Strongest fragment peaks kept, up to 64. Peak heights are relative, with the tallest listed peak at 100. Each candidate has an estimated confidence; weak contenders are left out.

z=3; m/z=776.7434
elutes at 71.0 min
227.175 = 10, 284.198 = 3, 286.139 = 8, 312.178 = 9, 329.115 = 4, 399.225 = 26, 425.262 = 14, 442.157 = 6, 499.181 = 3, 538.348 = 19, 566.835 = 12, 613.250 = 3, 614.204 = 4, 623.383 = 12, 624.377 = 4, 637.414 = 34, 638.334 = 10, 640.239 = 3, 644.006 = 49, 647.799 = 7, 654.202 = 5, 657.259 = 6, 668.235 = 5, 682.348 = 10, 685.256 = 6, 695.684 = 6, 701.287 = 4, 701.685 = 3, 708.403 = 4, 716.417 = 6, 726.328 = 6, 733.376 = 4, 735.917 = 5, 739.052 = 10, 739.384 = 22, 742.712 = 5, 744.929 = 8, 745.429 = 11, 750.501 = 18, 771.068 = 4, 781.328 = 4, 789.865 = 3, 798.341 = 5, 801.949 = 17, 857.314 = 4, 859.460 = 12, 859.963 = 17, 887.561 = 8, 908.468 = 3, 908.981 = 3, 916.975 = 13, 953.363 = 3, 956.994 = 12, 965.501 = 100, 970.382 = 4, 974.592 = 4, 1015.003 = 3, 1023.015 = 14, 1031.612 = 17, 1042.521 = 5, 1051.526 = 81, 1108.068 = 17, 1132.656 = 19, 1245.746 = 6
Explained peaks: 312.178 y2+ +HR; 425.262 y3+ +L; 538.348 y4+ +I; 637.414 y5+ +V; 750.501 y6+ +I; 887.561 y7+ +H; 974.592 y8+ +S; 1031.612 y9+ +G; 1132.656 y10+ +T; 566.835 y10++; 1245.746 y11+ +I; 623.383 y11++; 716.417 y12++ +W; 744.929 y13++ +G; 801.949 y14++ +N; 859.460 y15++ +D; 916.975 y16++ +D; 965.501 y17++ +P; 1023.015 y18++ +D; 682.348 y18+++; 1051.526 y19++ +G; 1108.068 y20++ +L; 739.052 y20+++; 227.175 b2+ +IL; 284.198 b3+ +G; 399.225 b4+ +D; 726.328 b7+ +PDD; 789.865 b15++; 735.917 y13-H2O++; 908.468 y16-NH3++; 956.994 y17-NH3++; 1042.521 y19-H2O++; 771.068 parent-NH3+++; 286.139 int. LGD; 442.157 int. PDDN; 499.181 int. PDDNG; 685.256 int. PDDNGW; 739.384 y20+++ isotope; 745.429 y13++ isotope; 859.963 y15++ isotope
Call: ILGDPDDNGWITGSHIVILHR (0.99)
Modified residues: none
Elemental formula: C104H162N30O31
Bond coverage: 19 of 20
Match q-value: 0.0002
Termini: one end was not made by the enzyme

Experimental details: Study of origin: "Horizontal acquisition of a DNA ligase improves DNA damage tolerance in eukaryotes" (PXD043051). Sample from Adineta vaga. Sample details: material: whole animal soluble protein extract. The proteins underwent trypsin digestion. MS/MS acquired on timsTOF Pro.